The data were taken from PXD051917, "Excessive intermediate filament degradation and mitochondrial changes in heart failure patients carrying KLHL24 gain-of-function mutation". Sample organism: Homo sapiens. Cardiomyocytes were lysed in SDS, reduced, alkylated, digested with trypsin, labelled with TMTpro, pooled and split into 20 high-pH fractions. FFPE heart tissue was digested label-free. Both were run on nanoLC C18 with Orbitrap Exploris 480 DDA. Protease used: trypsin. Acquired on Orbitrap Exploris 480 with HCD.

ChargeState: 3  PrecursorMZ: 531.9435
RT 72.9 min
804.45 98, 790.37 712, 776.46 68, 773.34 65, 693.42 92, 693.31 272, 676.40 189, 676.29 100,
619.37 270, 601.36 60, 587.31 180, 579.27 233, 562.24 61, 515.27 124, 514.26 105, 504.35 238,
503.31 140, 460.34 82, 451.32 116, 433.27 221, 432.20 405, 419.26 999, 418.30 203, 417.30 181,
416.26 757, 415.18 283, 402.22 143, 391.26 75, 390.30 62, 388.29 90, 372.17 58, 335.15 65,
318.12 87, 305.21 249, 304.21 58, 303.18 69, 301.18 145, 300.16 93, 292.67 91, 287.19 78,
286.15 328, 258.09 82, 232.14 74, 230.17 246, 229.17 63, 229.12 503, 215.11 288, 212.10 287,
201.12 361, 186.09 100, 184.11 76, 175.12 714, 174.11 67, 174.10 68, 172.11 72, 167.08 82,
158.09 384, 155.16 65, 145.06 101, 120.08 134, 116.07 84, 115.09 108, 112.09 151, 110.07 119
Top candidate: (tmtpro)-NLSGQPNFPC(cam)R (firm, 99%)
PTMs: a TMTpro tag on the N-terminus and carbamidomethylation on C10
Chemical formula: C62[13C]7H109N19[15N]2O20S
Mass error: +2.0 ppm
Intensity explained: 57%
Protein: Transmembrane 9 superfamily member 3 (TM9SF3, Q9HD45)
Location: 419-429
Organism: Homo sapiens
Precursor neutral mass: 1592.809 Da
Labelled peaks:
* 175.12 = y1
* 335.15 = y2
* 432.20 = y3
* 579.27 = y4
* 693.31 = y5
* 790.37 = y6
* 419.26 = b1
* 619.37 = b3
* 676.40 = b4
* 804.45 = b5
* 158.09 = y1-NH3
* 318.12 = y2-NH3
* 415.18 = y3-NH3
* 562.24 = y4-NH3
* 676.29 = y5-NH3
* 773.34 = y6-NH3
* 601.36 = b3-H2O
* 391.26 = a1
* 504.35 = a2
* 776.46 = a5
* 145.06 = int. SG
* 184.11 = int. PN-CO
* 186.09 = int. GQ
* 201.12 = int. LS
* 212.10 = int. PN
* 258.09 = int. PC(cam)
* 112.09 = R-NH3 immonium
* 120.08 = F immonium
* 305.21 = cleaved tag